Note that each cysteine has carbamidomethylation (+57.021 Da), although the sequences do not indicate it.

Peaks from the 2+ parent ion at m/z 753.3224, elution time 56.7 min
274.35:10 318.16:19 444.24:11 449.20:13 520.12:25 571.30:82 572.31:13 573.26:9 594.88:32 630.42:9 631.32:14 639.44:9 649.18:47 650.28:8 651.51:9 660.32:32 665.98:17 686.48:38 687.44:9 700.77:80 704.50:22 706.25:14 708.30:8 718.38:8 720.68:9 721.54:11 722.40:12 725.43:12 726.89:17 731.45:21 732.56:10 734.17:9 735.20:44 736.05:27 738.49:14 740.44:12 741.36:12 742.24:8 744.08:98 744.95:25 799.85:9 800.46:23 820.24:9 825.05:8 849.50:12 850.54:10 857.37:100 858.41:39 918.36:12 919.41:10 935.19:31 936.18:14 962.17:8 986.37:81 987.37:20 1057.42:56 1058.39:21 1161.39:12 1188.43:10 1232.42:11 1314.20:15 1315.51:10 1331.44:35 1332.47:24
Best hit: DAMMAEGNDPEAVR (secure, 99%)
Mods: none; Chemical formula: C59H96N18O24S2; Cleavages seen: 11 of 13; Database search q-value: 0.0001; Observed mass: 1504.630 Da
Ion assignments: 571.30 = y5; 686.48 = y6; 800.46 = y7; 857.37 = y8; 986.37 = y9; 1057.42 = y10; 1188.43 = y11; 594.88 = y11²⁺; 660.32 = y12²⁺; 318.16 = b3; 449.20 = b4; 520.12 = b5; 649.18 = b6; 706.25 = b7; 820.24 = b8; 935.19 = b9; 1161.39 = b11; 1232.42 = b12; 1331.44 = b13; 744.08 = prec-H2O²⁺; 572.31 = y5 iso1; 650.28 = b6 iso1; 687.44 = y6 iso1; 858.41 = y8 iso1; 936.18 = b9 iso1; 987.37 = y9 iso1; 1058.39 = y10 iso1; 1332.47 = b13 iso1

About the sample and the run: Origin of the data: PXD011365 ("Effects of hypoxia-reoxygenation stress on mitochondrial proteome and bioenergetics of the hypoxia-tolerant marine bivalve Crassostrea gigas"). The sample was prepared from Magallana gigas. Experimental condition: material: gill mitochondria; extract: phosphoprotein-enriched mitochondrial proteins. The protease here was trypsin. Fragmentation method: CID. Fragments were measured at unit resolution, so match them within 0.5 m/z.